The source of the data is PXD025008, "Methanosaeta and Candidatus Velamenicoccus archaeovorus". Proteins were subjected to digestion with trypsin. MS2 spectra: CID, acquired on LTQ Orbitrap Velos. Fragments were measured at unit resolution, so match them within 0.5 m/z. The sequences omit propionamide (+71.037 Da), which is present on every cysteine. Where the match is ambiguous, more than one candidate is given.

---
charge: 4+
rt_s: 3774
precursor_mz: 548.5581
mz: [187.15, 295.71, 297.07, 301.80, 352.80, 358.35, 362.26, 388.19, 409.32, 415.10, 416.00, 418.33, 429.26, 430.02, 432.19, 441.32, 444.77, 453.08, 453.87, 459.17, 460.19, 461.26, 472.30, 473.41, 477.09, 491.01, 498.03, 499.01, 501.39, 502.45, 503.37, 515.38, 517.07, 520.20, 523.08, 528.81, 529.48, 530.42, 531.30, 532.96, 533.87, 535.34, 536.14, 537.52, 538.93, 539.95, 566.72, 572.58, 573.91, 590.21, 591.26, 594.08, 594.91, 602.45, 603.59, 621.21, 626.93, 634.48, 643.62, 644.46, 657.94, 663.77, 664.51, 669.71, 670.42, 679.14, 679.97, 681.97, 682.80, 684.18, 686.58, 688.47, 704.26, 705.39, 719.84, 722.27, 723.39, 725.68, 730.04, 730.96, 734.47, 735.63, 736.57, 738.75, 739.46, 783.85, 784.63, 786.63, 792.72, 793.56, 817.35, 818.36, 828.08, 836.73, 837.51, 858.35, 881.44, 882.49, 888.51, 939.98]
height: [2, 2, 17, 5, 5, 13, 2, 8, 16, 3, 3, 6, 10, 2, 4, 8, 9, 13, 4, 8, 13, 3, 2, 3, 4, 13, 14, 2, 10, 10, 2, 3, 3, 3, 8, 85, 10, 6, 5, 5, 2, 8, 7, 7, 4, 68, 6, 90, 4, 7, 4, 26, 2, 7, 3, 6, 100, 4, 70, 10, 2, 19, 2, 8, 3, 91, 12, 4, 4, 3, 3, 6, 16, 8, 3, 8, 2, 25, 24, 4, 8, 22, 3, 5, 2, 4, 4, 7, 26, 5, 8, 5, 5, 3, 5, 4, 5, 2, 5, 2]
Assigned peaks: 297.07 = b3-17; 358.35 = y6^2; 388.19 = y3; 453.08 = y12^3; 460.19 = b4-17; 461.26 = b4-17 iso1; 491.01 = y13^3; 501.39 = y4; 528.81 = y14^3; 572.58 = y15^3; 594.08 = y10^2; 602.45 = y5; 603.59 = y5 iso1; 626.93 = y16^3; 643.62 = y11^2; 679.14 = y12^2; 704.26 = b6-18; 705.39 = b6-18 iso1; 722.27 = b6; 723.39 = b6 iso1; 730.04 = b13-18^2; 735.63 = y13^2; 792.72 = y14^2
Top hit: QGQYMNLAVLKDDLTLIKK
Estimated confidence: 99%
Runners-up: none
Modifications: none
Mass error: -2.2 ppm
Explained intensity: 58%
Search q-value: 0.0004
Measured neutral mass: 2190.203 Da
Residues the ladder does not order: Q1-Q3, L10-D13, I17-K19